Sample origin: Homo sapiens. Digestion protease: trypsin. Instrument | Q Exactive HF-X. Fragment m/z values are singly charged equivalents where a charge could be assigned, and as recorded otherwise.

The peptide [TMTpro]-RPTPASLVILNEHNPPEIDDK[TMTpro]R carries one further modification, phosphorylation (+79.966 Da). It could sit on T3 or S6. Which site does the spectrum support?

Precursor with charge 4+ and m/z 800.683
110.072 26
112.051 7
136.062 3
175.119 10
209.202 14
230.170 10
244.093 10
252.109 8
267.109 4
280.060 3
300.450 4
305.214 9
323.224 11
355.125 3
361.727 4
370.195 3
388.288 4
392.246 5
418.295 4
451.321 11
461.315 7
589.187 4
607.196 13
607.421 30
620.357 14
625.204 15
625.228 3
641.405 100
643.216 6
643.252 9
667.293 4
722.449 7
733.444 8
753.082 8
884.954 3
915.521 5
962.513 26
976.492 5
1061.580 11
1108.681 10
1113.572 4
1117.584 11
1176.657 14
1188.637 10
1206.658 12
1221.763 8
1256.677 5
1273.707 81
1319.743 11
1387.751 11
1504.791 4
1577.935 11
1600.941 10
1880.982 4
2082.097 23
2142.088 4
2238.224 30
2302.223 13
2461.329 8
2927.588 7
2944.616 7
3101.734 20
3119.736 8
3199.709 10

The modification sits at T3, so the peptide is [TMTpro]-RPT[Phospho]PASLVILNEHNPPEIDDK[TMTpro]R. The signal assigned to b3^2 at 370.195 and y19 at 2461.329 is compatible with T3 and not with S6.

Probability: 98%
Peak labels: 110.072 is immonium H; 175.119 is y1; 244.093 is internal NE; 252.109 is internal HN; 267.109 is internal EH; 305.214 is tag ion; 361.727 is y3^2; 370.195 is b3^2; 461.315 is b1; 607.421 is y2; 641.405 is b3-98; 667.293 is internal PPEIDD; 722.449 is y3; 976.492 is b6-18; 1108.681 is b8-98; 1176.657 is y7; 1188.637 is b8-18; 1206.658 is b8; 1221.763 is b9-98; 1256.677 is y8-17; 1273.707 is y8; 1319.743 is b9; 1387.751 is y9; 1504.791 is b21-17^2; 1577.935 is b12-98; 1880.982 is y13; 2461.329 is y19; 3199.709 is parent